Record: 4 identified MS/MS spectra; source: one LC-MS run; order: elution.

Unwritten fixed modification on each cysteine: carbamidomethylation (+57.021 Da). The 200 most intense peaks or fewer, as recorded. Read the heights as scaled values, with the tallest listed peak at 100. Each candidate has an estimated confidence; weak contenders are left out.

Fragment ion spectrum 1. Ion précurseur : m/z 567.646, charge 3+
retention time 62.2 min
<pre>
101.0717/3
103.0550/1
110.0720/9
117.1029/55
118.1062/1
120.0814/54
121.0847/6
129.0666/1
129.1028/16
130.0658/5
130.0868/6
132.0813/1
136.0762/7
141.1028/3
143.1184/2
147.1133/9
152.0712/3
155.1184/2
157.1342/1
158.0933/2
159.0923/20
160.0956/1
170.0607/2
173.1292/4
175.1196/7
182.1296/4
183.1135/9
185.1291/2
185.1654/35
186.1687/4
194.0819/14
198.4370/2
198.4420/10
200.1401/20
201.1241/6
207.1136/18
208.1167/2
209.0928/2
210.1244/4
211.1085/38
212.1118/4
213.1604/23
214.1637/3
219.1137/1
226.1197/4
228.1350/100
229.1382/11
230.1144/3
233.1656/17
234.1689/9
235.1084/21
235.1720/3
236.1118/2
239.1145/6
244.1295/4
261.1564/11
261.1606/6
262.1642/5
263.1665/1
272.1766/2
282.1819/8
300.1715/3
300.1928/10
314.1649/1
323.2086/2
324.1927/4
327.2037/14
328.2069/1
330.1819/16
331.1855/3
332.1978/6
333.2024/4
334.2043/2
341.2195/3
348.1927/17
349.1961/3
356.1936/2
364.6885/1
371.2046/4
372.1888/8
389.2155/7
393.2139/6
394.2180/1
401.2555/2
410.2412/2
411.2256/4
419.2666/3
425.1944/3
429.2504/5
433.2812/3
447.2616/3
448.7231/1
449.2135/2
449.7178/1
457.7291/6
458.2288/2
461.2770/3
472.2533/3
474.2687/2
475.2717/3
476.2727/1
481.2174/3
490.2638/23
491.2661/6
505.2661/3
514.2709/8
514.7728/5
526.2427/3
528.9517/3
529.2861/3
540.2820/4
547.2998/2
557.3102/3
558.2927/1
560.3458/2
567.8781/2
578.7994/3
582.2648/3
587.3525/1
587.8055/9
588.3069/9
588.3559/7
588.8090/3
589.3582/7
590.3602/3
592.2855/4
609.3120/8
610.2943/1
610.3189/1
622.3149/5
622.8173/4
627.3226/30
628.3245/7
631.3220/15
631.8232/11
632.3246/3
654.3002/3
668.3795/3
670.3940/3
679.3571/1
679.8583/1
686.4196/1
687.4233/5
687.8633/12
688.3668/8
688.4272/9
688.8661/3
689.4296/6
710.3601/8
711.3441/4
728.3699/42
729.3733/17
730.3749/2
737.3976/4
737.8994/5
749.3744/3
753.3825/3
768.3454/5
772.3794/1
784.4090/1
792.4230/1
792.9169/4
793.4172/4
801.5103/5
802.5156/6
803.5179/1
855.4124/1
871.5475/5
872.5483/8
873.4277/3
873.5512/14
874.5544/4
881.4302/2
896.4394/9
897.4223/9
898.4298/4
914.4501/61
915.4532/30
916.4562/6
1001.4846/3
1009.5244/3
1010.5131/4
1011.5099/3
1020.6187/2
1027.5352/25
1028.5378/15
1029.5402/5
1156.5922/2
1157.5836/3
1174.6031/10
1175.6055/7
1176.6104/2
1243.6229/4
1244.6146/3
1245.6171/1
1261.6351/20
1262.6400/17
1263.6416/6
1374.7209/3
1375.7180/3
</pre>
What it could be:
1. VQVLSFLWTHTQNK, probability 0.99
Intensity explained: 76%; Protein match: Focadhesin (FOCAD, Q5VW36); Precursor neutral mass: 1699.916 Da
Fragment matches: immonium Q = 101.0717, immonium H = 110.0720, immonium F = 120.0814, immonium F isotope = 121.0847, y1-H2O = 129.1028, y1-NH3 = 130.0868, y1 = 147.1133, immonium W = 159.0923, immonium W isotope = 160.0956, LS-CO internal = 173.1292, LS-H2O internal = 183.1135, VL-CO internal = 185.1654, VL-CO internal isotope = 186.1687, a2 = 200.1401, LS internal = 201.1241, SF-CO internal = 207.1136, SF-CO internal isotope = 208.1167, b2-H2O = 210.1244, b2-NH3 = 211.1085, b2-NH3 isotope = 212.1118, VL internal = 213.1604, VL internal isotope = 214.1637, b2 = 228.1350, b2 isotope = 229.1382, TQ internal = 230.1144, FL-CO internal = 233.1656, SF internal = 235.1084, SF internal isotope = 236.1118, TH internal = 239.1145, y2-NH3 = 244.1295, y2 = 261.1564, FL internal = 261.1606, LW-CO internal = 272.1766, VLS-H2O internal = 282.1819, LW internal = 300.1715, VLS internal = 300.1928, y5++ = 314.1649, b3 = 327.2037, b3 isotope = 328.2069, LSF-H2O internal = 330.1819, LSF-H2O internal isotope = 331.1855, QVL internal = 341.2195, LSF internal = 348.1927, LSF internal isotope = 349.1961, y6++ = 364.6885, y3-H2O = 371.2046, y3-NH3 = 372.1888, y3 = 389.2155, WTH internal = 425.1944, VLSF internal = 447.2616, y7-H2O++ = 448.7231, y7-NH3++ = 449.2135, y7-NH3++ isotope = 449.7178, y7++ = 457.7291, y7++ isotope = 458.2288, LSFL internal = 461.2770, y4-H2O = 472.2533, HTQN internal = 481.2174, y4 = 490.2638, y4 isotope = 491.2661, y8-H2O++ = 505.2661, y8++ = 514.2709, y8++ isotope = 514.7728, WTHT internal = 526.2427, y9-H2O++ = 578.7994, y9++ = 587.8055, y9++ isotope = 588.3069, y9++ 2nd isotope = 588.8090, y5-H2O = 609.3120, y5-NH3 = 610.2943, y5-H2O isotope = 610.3189, y10-H2O++ = 622.3149, y10-H2O++ isotope = 622.8173, y5 = 627.3226, y5 isotope = 628.3245, y10++ = 631.3220, y10++ isotope = 631.8232, y10++ 2nd isotope = 632.3246, y11-NH3++ = 679.3571, y11-NH3++ isotope = 679.8583, y11++ = 687.8633, y11++ isotope = 688.3668, y11++ 2nd isotope = 688.8661, y6-H2O = 710.3601, y6-NH3 = 711.3441, y6 = 728.3699, y6 isotope = 729.3733, y6 2nd isotope = 730.3749, y12++ = 737.3976, y12++ isotope = 737.8994, y13-H2O++ = 792.4230, y13-NH3++ = 792.9169, y13-NH3++ isotope = 793.4172, y7-H2O = 896.4394, y7-NH3 = 897.4223, y7-NH3 isotope = 898.4298, y7 = 914.4501, y7 isotope = 915.4532, y7 2nd isotope = 916.4562, y8-H2O = 1009.5244, y8-NH3 = 1010.5131, y8-NH3 isotope = 1011.5099, y8 = 1027.5352, y8 isotope = 1028.5378, y8 2nd isotope = 1029.5402, y9-H2O = 1156.5922, y9-NH3 = 1157.5836, y9 = 1174.6031, y9 isotope = 1175.6055, y9 2nd isotope = 1176.6104, y10-H2O = 1243.6229, y10 = 1261.6351, y10 isotope = 1262.6400, y10 2nd isotope = 1263.6416, y11 = 1374.7209, y11 isotope = 1375.7180

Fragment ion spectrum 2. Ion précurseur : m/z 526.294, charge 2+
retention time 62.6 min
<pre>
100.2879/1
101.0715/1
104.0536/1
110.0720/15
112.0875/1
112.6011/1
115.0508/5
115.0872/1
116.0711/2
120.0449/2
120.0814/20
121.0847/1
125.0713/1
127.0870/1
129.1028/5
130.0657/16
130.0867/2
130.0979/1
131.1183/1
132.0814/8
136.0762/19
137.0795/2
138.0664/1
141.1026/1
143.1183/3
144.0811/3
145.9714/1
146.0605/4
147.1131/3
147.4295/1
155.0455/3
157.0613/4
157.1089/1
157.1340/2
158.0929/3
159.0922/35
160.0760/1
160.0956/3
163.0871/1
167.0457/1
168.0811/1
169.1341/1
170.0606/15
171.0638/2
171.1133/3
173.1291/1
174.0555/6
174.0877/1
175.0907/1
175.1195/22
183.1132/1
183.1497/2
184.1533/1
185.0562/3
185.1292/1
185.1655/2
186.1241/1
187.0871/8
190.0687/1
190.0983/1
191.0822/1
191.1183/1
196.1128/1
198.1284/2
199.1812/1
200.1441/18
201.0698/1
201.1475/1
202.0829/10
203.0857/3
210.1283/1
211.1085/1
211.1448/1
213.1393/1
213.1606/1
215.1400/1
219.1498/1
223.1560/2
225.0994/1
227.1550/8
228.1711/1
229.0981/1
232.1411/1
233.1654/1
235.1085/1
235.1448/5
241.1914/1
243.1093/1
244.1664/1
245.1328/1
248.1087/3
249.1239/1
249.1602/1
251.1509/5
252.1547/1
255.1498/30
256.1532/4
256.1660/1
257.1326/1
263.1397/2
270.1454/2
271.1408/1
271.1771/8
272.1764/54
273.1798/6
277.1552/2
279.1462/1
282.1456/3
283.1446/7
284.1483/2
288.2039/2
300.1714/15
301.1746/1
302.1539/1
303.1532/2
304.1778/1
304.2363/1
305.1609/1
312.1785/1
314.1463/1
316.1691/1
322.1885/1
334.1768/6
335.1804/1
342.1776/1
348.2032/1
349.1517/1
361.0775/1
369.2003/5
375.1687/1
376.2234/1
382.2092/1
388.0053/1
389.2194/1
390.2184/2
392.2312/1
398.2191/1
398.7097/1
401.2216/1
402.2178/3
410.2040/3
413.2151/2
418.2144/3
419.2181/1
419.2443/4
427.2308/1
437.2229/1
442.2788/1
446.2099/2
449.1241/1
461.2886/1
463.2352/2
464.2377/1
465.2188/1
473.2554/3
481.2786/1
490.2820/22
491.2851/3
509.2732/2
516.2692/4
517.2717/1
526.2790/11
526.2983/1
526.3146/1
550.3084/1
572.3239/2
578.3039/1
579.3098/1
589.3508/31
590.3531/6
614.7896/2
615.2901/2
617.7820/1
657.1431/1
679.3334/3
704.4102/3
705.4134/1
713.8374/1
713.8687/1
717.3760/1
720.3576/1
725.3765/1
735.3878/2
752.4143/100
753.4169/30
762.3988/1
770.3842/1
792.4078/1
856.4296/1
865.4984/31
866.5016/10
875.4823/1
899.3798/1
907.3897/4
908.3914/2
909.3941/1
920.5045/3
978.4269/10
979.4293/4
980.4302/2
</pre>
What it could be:
1. WLYVAMLR, probability 0.99
Intensity explained: 55%; Protein match: Anaphase-promoting complex subunit 4 (ANAPC4, Q9UJX5); Precursor neutral mass: 1050.573 Da
Fragment matches: immonium M = 104.0536, immonium R-NH3 = 112.0875, immonium Y = 136.0762, immonium Y isotope = 137.0795, VA-CO internal = 143.1183, y1-H2O = 157.1089, y1-NH3 = 158.0929, immonium W = 159.0922, immonium W isotope = 160.0956, VA internal = 171.1133, AM-CO internal = 175.0907, y1 = 175.1195, AM internal = 203.0857, YV-CO internal = 235.1448, ML internal = 245.1328, LY-CO internal = 249.1602, YV internal = 263.1397, y2-NH3 = 271.1771, a2 = 272.1764, a2 isotope = 273.1798, LY internal = 277.1552, y2 = 288.2039, b2 = 300.1714, b2 isotope = 301.1746, VAM internal = 302.1539, AML internal = 316.1691, YVA internal = 334.1768, YVA internal isotope = 335.1804, LYV internal = 376.2234, y3-NH3 = 402.2178, y3 = 419.2443, b3 = 463.2352, b3 isotope = 464.2377, YVAM internal = 465.2188, y4-NH3 = 473.2554, y4 = 490.2820, y4 isotope = 491.2851, y5-NH3 = 572.3239, y5 = 589.3508, y5 isotope = 590.3531, y6-NH3 = 735.3878, y6 = 752.4143, y6 isotope = 753.4169, y7 = 865.4984, y7 isotope = 866.5016

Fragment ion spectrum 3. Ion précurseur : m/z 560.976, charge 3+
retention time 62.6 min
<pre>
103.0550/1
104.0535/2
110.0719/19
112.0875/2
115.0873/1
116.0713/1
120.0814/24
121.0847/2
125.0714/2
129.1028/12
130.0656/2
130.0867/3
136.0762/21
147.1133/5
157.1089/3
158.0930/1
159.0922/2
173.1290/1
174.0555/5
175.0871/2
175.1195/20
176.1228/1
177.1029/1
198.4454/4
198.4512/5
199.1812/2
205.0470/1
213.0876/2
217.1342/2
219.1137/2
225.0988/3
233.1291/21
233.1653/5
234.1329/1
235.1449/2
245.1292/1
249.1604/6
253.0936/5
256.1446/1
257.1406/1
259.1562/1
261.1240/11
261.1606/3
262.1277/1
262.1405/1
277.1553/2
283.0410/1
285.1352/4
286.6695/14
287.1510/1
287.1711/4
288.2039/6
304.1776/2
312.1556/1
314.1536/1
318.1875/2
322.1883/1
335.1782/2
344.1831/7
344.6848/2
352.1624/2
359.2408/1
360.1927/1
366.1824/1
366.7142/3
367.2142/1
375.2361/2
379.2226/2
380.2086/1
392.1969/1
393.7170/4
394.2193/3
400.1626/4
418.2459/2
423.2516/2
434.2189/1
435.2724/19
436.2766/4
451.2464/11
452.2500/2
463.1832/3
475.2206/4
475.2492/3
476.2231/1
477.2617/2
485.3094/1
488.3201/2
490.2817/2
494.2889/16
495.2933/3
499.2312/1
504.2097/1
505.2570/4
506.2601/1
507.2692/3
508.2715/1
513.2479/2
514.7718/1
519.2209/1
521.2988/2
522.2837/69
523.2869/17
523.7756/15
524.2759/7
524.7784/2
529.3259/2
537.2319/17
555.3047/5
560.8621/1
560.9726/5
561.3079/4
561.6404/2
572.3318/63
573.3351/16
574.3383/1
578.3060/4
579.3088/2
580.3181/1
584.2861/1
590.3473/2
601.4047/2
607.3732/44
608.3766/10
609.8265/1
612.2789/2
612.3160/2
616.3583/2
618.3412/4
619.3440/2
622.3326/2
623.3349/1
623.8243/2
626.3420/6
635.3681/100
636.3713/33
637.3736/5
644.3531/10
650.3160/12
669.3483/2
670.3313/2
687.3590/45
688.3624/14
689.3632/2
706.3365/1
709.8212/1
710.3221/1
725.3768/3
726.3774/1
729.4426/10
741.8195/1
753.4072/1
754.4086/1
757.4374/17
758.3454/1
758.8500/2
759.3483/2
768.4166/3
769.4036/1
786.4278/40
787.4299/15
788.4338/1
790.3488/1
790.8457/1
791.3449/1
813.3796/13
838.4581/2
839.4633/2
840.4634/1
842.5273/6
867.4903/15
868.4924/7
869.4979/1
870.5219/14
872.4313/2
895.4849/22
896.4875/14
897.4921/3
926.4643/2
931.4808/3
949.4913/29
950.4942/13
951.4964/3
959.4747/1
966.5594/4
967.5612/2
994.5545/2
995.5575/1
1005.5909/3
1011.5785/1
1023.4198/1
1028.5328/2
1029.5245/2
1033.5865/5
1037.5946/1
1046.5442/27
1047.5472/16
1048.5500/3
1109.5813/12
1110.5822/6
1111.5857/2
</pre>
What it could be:
1. RFFALPYVDHFLR, probability 0.99
Intensity explained: 79%; Protein match: Large ribosomal subunit protein uL29m (MRPL47, Q9HD33); Precursor neutral mass: 1679.906 Da
Fragment matches: immonium H = 110.0719, immonium R-NH3 = 112.0875, immonium F = 120.0814, immonium F isotope = 121.0847, immonium Y = 136.0762, y1-H2O = 157.1089, y1-NH3 = 158.0930, y1 = 175.1195, y1 isotope = 176.1228, FA internal = 219.1137, DH-CO internal = 225.0988, PY-CO internal = 233.1291, FL-CO internal = 233.1653, PY-CO internal isotope = 234.1329, DH internal = 253.0936, HF-CO internal = 257.1406, PY internal = 261.1240, FL internal = 261.1606, PY internal isotope = 262.1277, HF internal = 285.1352, y4++ = 286.6695, b2-NH3 = 287.1510, y4++ isotope = 287.1711, y2 = 288.2039, b2 = 304.1776, b5++ = 318.1875, y5-H2O++ = 335.1782, y5++ = 344.1831, y5++ isotope = 344.6848, VDH internal = 352.1624, PYV internal = 360.1927, FFA internal = 366.1824, b6++ = 366.7142, b6++ isotope = 367.2142, y6++ = 393.7170, y6++ isotope = 394.2193, DHF internal = 400.1626, y3-NH3 = 418.2459, a3 = 423.2516, b3-NH3 = 434.2189, y3 = 435.2724, y3 isotope = 436.2766, b3 = 451.2464, b3 isotope = 452.2500, PYVD internal = 475.2206, y7++ = 475.2492, PYVD internal isotope = 476.2231, a4 = 494.2889, a4 isotope = 495.2933, VDHF internal = 499.2312, b4-NH3 = 505.2570, b4-NH3 isotope = 506.2601, DHFL internal = 513.2479, y8-H2O++ = 514.7718, b4 = 522.2837, b4 isotope = 523.2869, y8++ = 523.7756, y8++ isotope = 524.2759, y8++ 2nd isotope = 524.7784, precursor+++ = 560.9726, precursor+++ isotope = 561.3079, precursor+++ 2nd isotope = 561.6404, y4 = 572.3318, y4 isotope = 573.3351, y4 2nd isotope = 574.3383, a5 = 607.3732, a5 isotope = 608.3766, PYVDH internal = 612.2789, b5-NH3 = 618.3412, b5-NH3 isotope = 619.3440, b10++ = 623.8243, b5 = 635.3681, b5 isotope = 636.3713, b5 2nd isotope = 637.3736, y5-H2O = 669.3483, y5-NH3 = 670.3313, y5 = 687.3590, y5 isotope = 688.3624, y5 2nd isotope = 689.3632, PYVDHF internal = 759.3483, y6-H2O = 768.4166, y6-NH3 = 769.4036, y6 = 786.4278, y6 isotope = 787.4299, y6 2nd isotope = 788.4338, a7 = 867.4903, a7 isotope = 868.4924, a7 2nd isotope = 869.4979, b7 = 895.4849, b7 isotope = 896.4875, b7 2nd isotope = 897.4921, y7-H2O = 931.4808, y7 = 949.4913, y7 isotope = 950.4942, y7 2nd isotope = 951.4964, a8 = 966.5594, a8 isotope = 967.5612, b8 = 994.5545, b8 isotope = 995.5575, y8-H2O = 1028.5328, y8-NH3 = 1029.5245, y8 = 1046.5442, y8 isotope = 1047.5472, y8 2nd isotope = 1048.5500, b9 = 1109.5813, b9 isotope = 1110.5822, b9 2nd isotope = 1111.5857

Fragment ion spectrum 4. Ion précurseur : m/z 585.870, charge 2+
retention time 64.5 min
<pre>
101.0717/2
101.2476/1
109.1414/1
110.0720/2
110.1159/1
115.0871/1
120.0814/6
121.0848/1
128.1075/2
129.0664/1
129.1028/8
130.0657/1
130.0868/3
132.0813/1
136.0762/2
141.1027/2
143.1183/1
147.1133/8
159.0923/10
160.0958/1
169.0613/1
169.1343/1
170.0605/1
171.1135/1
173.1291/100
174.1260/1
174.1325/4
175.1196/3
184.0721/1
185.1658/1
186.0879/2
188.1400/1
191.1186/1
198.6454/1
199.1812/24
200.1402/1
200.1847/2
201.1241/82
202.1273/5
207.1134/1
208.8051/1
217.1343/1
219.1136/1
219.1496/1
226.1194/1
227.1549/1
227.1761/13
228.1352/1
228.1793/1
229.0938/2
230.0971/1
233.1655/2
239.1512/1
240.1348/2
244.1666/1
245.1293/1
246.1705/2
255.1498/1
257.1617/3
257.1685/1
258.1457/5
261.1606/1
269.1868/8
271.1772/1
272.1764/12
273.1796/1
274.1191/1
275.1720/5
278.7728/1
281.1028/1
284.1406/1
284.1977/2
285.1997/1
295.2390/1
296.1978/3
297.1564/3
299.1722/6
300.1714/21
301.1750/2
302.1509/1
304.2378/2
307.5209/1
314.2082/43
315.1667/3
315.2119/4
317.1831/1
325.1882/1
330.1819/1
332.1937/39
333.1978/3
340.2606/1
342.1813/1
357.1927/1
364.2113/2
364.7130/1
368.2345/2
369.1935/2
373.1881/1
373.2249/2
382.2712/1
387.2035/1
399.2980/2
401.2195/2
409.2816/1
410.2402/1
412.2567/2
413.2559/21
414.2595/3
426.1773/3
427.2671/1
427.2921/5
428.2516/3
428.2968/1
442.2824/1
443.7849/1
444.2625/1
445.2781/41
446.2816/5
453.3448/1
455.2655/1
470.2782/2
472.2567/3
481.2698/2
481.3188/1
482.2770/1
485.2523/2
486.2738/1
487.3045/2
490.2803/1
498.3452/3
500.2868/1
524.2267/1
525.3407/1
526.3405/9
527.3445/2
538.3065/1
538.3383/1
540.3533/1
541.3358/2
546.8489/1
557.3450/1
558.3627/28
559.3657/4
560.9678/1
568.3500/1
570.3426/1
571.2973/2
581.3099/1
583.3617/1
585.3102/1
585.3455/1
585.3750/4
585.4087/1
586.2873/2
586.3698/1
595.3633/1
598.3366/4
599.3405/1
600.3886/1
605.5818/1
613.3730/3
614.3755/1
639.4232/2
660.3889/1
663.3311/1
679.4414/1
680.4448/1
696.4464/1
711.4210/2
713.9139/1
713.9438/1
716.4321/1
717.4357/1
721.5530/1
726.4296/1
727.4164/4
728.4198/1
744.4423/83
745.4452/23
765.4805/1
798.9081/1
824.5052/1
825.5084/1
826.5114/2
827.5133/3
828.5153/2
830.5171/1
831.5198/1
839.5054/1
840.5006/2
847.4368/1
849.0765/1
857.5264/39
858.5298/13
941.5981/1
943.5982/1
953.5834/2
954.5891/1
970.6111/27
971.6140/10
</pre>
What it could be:
1. SLLIWIIGQK, probability 0.99
Intensity explained: 85%; Protein match: AP-5 complex subunit mu-1 (AP5M1, Q9H0R1); Precursor neutral mass: 1169.725 Da
Fragment matches: immonium Q = 101.0717, y1-H2O = 129.1028, y1-NH3 = 130.0868, IG-CO internal = 143.1183, y1 = 147.1133, immonium W = 159.0923, immonium W isotope = 160.0958, IG internal = 171.1135, a2 = 173.1291, a2 isotope = 174.1325, GQ internal = 186.0879, LL-CO internal = 199.1812, LL-CO internal isotope = 200.1847, b2 = 201.1241, b2 isotope = 202.1273, LL internal = 227.1761, LL internal isotope = 228.1793, y2-H2O = 257.1617, y2-NH3 = 258.1457, IW-CO internal = 272.1764, IW-CO internal isotope = 273.1796, y2 = 275.1720, IIG internal = 284.1977, IIG internal isotope = 285.1997, b3-H2O = 296.1978, IGQ internal = 299.1722, IW internal = 300.1714, IW internal isotope = 301.1750, b3 = 314.2082, y3-NH3 = 315.1667, b3 isotope = 315.2119, y3 = 332.1937, y3 isotope = 333.1978, LLI internal = 340.2606, y6-NH3++ = 364.2113, y6-NH3++ isotope = 364.7130, a4 = 399.2980, b4-H2O = 409.2816, IIGQ internal = 412.2567, LIW internal = 413.2559, LIW internal isotope = 414.2595, y4-H2O = 427.2671, b4 = 427.2921, y4-NH3 = 428.2516, b4 isotope = 428.2968, y4 = 445.2781, y4 isotope = 446.2816, WIIG internal = 470.2782, LLIW internal = 526.3405, LLIW internal isotope = 527.3445, y5-NH3 = 541.3358, y5 = 558.3627, y5 isotope = 559.3657, a5 = 585.3750, b5-H2O = 595.3633, b5 = 613.3730, b5 isotope = 614.3755, y6-NH3 = 727.4164, y6-NH3 isotope = 728.4198, y6 = 744.4423, y6 isotope = 745.4452, y7-NH3 = 840.5006, y7 = 857.5264, y7 isotope = 858.5298, y8-NH3 = 953.5834, y8-NH3 isotope = 954.5891, y8 = 970.6111, y8 isotope = 971.6140

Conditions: The sample originates from Homo sapiens. Recorded for this sample: strain: HEK293; material: cells; fraction: 14. Protease: trypsin. Fragmentation | HCD.